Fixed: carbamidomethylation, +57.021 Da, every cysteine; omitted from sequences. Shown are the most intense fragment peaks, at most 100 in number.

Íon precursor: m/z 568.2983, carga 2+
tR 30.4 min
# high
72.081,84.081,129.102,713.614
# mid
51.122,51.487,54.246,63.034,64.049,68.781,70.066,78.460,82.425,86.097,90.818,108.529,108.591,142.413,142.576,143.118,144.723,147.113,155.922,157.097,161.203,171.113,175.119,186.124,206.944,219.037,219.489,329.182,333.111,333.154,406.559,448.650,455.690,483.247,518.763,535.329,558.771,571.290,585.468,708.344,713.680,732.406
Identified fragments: 129.102 (y1-H2O), 72.081 (imm. V), 84.081 (imm. K-NH3), 143.118 (a2), 171.113 (b2), 147.113 (y1), 518.763 (y10^2), 329.182 (b4), 708.344 (y6), 571.290 (y5), 483.247 (y9^2)
Putative IDs:
* VAGTVHGGYFK [99%]
Formula: C53H78N14O14
Precursor mass error: -0.1 ppm
Matched intensity: 43%
Bond coverage: 6 of 10
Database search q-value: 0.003
Source protein: Enoyl reductase (CNAG_04652, J9W0J1)
Position in protein: 88-98
Protein's organism: Cryptococcus neoformans
Neutral mass: 1134.582 Da

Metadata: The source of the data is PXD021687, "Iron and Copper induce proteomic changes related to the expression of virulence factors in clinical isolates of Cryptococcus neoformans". Sample: Cryptococcus neoformans VNI. The sample: strain: clinical isolate 2807 (VNI); material: cytoplasmic protein extract of yeast cells; medium: minimal medium. Cleaved with trypsin. The peptides were measured on Q Exactive HF.